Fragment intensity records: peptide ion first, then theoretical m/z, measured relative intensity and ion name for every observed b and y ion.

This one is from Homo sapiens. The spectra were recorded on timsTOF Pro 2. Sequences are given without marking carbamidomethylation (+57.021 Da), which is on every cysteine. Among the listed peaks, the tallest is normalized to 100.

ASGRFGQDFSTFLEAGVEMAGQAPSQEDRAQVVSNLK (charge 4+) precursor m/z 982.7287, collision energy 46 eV
461.272/31 = y4;
651.299/30 = b12++;
707.841/88 = b13++;
772.362/40 = b14++;
785.913/43 = y14++;
821.431/43 = y15++;
836.392/72 = b16++;
885.461/31 = y16++;
913.971/66 = y17++;
949.490/44 = y18++;
950.447/39 = b18++;
966.443/14 = b9;
1014.605/30 = y9;
1015.010/100 = y19++;
1015.967/41 = b19++;
1051.486/28 = b20++;
1079.531/39 = y20++;
1144.026/35 = b22++;
1154.522/12 = b11;
1157.576/36 = y22++;
1179.545/39 = b23++;
1193.095/47 = y23++;
1257.616/34 = y24++;
1301.591/42 = b12;
1387.693/53 = y26++;
1414.675/16 = b13;
1543.718/12 = b14

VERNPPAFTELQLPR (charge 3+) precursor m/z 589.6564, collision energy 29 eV
298.661/84 = b5++;
313.703/76 = y5++;
382.706/71 = b7++;
385.219/33 = b3;
385.256/77 = y3;
456.240/72 = b8++;
499.262/44 = b4;
502.282/50 = y8++;
506.764/100 = b9++;
513.314/65 = y4;
571.285/7 = b10++;
596.315/34 = b5;
626.398/91 = y5;
627.828/47 = b11++;
755.441/50 = y6;
764.405/60 = b7;
834.447/47 = y14++;
856.489/71 = y7;
911.473/72 = b8;
1003.557/17 = y8;
1012.521/39 = b9;
1074.594/49 = y9;
1141.564/39 = b10;
1171.647/29 = y10;
1254.648/17 = b11

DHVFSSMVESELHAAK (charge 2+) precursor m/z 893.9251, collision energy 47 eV
253.093/100 = b2;
352.162/49 = b3;
426.246/43 = y4;
499.230/43 = b4;
586.262/32 = b5;
668.373/27 = y6;
673.294/70 = b6;
755.405/44 = y7;
804.334/26 = b7;
884.447/38 = y8;
903.403/69 = b8;
983.516/57 = y9;
1032.446/21 = b9;
1114.556/27 = y10;
1201.588/40 = y11;
1248.520/13 = b11;
1288.620/14 = y12;
1435.689/19 = y13;
1534.757/15 = y14;
1569.700/25 = b14

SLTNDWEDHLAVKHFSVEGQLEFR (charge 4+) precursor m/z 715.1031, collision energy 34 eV
302.171/63 = b3;
322.187/78 = y2;
416.214/22 = b4;
451.230/34 = y3;
531.241/19 = b5;
564.314/53 = y4;
606.270/45 = b10++;
606.306/51 = y10++;
674.836/74 = y11++;
692.373/13 = y5;
717.320/26 = b6;
738.883/45 = y12++;
749.394/100 = y6;
788.418/94 = y13++;
823.936/75 = y14++;
846.363/19 = b7;
878.437/36 = y7;
880.478/76 = y15++;
897.434/16 = b15++;
940.950/37 = b16++;
949.008/37 = y16++;
977.505/56 = y8;
1006.521/26 = y17++;
1055.005/27 = b18++;
1064.537/62 = y9;
1071.042/38 = y18++;
1083.516/9 = b19++;
1098.449/23 = b9;
1147.545/29 = b20++;
1164.082/26 = y19++;
1211.605/39 = y10;
1221.595/23 = y20++;
1268.609/24 = b22++;
1278.617/19 = y21++;
1348.664/13 = y11;
1381.638/16 = b12

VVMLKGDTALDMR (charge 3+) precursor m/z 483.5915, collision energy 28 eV
306.159/50 = y2;
330.185/36 = b3;
421.186/44 = y3;
503.753/87 = y9++;
534.270/62 = y4;
560.295/51 = y10++;
571.364/18 = b5;
605.308/74 = y5;
625.815/100 = y11++;
675.349/86 = y12++;
706.355/60 = y6;
743.412/43 = b7;
821.382/57 = y7;
844.460/99 = b8;
878.404/75 = y8;
915.497/19 = b9;
1006.499/45 = y9;
1119.583/58 = y10

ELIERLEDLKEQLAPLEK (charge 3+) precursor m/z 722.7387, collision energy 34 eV
486.292/50 = y4;
557.329/100 = y5;
584.850/20 = y10++;
620.351/69 = b10++;
670.413/32 = y6;
748.901/52 = b12++;
798.472/36 = y7;
805.443/41 = b13++;
840.962/61 = b14++;
927.515/29 = y8;
998.515/34 = b8;
1010.552/40 = b17++;
1111.599/34 = b9;
1239.694/6 = b10

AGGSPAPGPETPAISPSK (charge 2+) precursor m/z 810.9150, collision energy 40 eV
234.145/40 = y2;
273.119/19 = b4;
331.198/59 = y3;
370.172/46 = b5;
418.230/49 = y4;
441.209/100 = b6;
538.262/29 = b7;
595.283/31 = b8;
699.404/43 = y7;
800.451/21 = y8;
821.379/31 = b10;
922.427/27 = b11;
929.494/11 = y9;
1026.547/22 = y10;
1083.568/37 = y11;
1090.516/25 = b13;
1180.621/67 = y12;
1203.600/9 = b14;
1251.658/25 = y13;
1290.632/4 = b15;
1348.711/5 = y14;
1387.685/21 = b16

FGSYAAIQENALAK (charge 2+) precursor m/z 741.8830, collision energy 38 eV
292.129/100 = b3;
455.193/22 = b4;
597.267/57 = b6;
645.357/48 = y6;
773.415/81 = y7;
886.499/54 = y8;
957.536/56 = y9;
1028.573/58 = y10

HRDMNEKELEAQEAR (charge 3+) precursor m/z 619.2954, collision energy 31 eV
375.199/7 = y3;
392.164/64 = b6++;
456.211/74 = b7++;
574.294/17 = y5;
577.275/92 = b9++;
703.337/44 = y6;
783.320/50 = b6;
816.421/97 = y7;
859.910/58 = y14++;
945.464/100 = y8;
1040.458/32 = b8

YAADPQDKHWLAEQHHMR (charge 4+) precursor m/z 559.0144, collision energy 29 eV
306.159/43 = y2;
421.172/87 = b4;
443.218/33 = y3;
454.711/50 = y7++;
604.293/59 = y9++;
672.823/100 = y10++;
698.836/45 = b12++;
708.336/34 = y5;
794.383/37 = y12++;
837.378/58 = y6;
858.413/35 = y13++;
906.939/53 = y14++;
908.416/32 = y7;
1021.500/51 = y8;
1026.464/47 = b9

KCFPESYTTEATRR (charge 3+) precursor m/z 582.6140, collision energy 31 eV
289.133/27 = b2;
436.201/34 = b3;
456.700/38 = b7++;
503.305/26 = y4;
542.773/37 = y9++;
655.820/53 = y11++;
662.297/18 = b5;
729.355/100 = y12++;
786.362/33 = b13++;
809.370/33 = y13++;
834.443/12 = y7;
912.392/15 = b7;
1243.530/9 = b10;
1310.634/4 = y11